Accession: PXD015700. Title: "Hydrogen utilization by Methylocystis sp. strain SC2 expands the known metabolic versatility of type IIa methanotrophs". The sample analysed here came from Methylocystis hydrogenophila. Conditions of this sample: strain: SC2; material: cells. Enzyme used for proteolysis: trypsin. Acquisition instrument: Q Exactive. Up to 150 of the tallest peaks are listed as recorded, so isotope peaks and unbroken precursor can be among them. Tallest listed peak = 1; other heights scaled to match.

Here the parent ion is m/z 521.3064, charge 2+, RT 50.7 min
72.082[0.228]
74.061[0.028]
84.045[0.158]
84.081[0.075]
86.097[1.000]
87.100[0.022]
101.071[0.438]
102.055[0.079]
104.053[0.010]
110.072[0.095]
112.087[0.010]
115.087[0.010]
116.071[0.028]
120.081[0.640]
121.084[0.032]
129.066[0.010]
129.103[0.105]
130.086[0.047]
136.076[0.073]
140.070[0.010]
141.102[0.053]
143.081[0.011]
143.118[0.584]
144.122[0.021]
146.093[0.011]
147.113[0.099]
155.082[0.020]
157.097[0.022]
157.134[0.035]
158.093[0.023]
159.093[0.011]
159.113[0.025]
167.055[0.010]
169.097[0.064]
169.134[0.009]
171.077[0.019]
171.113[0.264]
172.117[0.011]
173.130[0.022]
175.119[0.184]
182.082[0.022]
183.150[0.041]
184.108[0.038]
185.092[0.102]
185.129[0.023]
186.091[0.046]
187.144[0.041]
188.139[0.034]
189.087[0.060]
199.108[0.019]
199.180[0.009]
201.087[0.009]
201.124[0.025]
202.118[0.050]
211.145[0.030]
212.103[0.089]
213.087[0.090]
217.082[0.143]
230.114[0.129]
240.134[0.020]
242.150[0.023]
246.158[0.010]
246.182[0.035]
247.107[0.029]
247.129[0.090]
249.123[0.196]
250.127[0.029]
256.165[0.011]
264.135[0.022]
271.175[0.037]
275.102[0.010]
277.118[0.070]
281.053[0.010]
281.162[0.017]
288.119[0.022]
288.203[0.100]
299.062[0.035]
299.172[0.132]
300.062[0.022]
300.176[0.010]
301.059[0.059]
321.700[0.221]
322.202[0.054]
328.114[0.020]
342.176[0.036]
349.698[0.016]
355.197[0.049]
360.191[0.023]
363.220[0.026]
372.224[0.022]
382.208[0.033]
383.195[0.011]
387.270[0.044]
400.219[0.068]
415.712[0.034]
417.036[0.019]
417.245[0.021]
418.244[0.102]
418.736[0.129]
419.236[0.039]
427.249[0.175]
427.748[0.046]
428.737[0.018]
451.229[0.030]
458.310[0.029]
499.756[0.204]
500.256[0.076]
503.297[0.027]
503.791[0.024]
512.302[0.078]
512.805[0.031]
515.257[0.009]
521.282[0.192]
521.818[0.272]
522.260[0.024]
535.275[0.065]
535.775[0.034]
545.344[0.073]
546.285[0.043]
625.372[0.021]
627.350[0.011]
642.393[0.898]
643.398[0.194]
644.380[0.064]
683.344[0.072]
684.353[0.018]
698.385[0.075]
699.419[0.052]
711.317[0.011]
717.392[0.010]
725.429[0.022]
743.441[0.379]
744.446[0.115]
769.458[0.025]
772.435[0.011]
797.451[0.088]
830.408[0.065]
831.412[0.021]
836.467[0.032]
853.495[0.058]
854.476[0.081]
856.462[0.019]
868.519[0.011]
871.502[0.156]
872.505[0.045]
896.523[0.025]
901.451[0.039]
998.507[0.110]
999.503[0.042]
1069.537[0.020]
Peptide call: GLQTPSAVLR (confidence 99%)
PTMs: none
Elemental formula: C45H80N14O14
Mass error: +0.4 ppm
Cleavages seen: 8 of 9
Order not fixed by the main ion series: G1-L2
Fragment matches: 86.097 -> imm. L/I, 642.393 -> y6+, 143.118 -> a2+, 101.071 -> imm. Q, 743.441 -> y7+, 171.113 -> b2+, 72.082 -> imm. V, 321.700 -> y6++, 643.398 -> y6+ 13C, 175.119 -> y1+, 427.249 -> y8-H2O++, 84.045 -> imm. Q-NH3, 871.502 -> y8+, 299.172 -> b3+, 230.114 -> internal QT, 744.446 -> y7+ 13C, 185.092 -> internal PS, 288.203 -> y2+, 212.103 -> internal QT-H2O, 854.476 -> y8-NH3+, 512.302 -> prec-H2O++, 545.344 -> y5+, 400.219 -> b4+, 853.495 -> y8-H2O+, 322.202 -> y6++ 13C, 202.118 -> internal QT-CO, 355.197 -> internal PSAV, 427.748 -> y8-H2O++ 13C, 872.505 -> y8+ 13C, 387.270 -> y3+, 271.175 -> a3+, 382.208 -> b4-H2O+, 512.805 -> prec-H2O++ 13C, 458.310 -> y4+, 74.061 -> imm. T, 363.220 -> y7-H2O++, 158.093 -> y1-NH3+, 242.150 -> internal LQ, 87.100 -> imm. L/I 13C, 725.429 -> y7-H2O+, 372.224 -> y7++, 157.097 -> internal PS-CO, 144.122 -> a2+ 13C, 625.372 -> y6-NH3+, 199.108 -> internal TP, 281.162 -> b3-H2O+, 383.195 -> b4-NH3+, 172.117 -> b2+ 13C, 300.176 -> b3+ 13C, 112.087 -> imm. R-NH3